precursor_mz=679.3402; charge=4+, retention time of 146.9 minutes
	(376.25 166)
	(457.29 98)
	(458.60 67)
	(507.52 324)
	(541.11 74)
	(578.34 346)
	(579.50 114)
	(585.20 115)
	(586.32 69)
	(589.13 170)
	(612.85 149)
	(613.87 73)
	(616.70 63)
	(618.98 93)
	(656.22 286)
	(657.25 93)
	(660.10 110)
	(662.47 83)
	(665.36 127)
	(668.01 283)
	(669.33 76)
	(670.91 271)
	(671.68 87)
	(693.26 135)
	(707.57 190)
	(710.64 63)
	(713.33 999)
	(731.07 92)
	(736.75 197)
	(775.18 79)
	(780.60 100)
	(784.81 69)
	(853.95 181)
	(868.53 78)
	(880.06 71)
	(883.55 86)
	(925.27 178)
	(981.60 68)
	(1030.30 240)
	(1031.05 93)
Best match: (tmt)-GAVQAPLNTMEVASQAWDAMK(tmt), carrying a calcium ion in place of two protons (+37.947 Da) at an undetermined site [strong, 90%]
Observed mass: 2713.332 Da
Ions assigned: [(376.25, "y1"), (457.29, "b3"), (507.52, "y2"), (578.34, "y3"), (579.50, "y3 M+1"), (585.20, "b4"), (618.98, "y9++"), (656.22, "b5"), (657.25, "b5 M+1"), (693.26, "y4"), (731.07, "b12-H2O++"), (925.27, "y14++"), (981.60, "y15++"), (1030.30, "y16++")]

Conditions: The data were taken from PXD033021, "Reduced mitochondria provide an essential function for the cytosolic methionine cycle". The sample was taken from Paratrimastix pyriformis. The sample: material: cells; tmt channels: differential centrifugation subcellular fractions (LOPIT). The proteins were cleaved with trypsin. MS2 spectra: CID, acquired on Orbitrap Fusion. Fragment masses are of low resolution, good to about 0.5 m/z.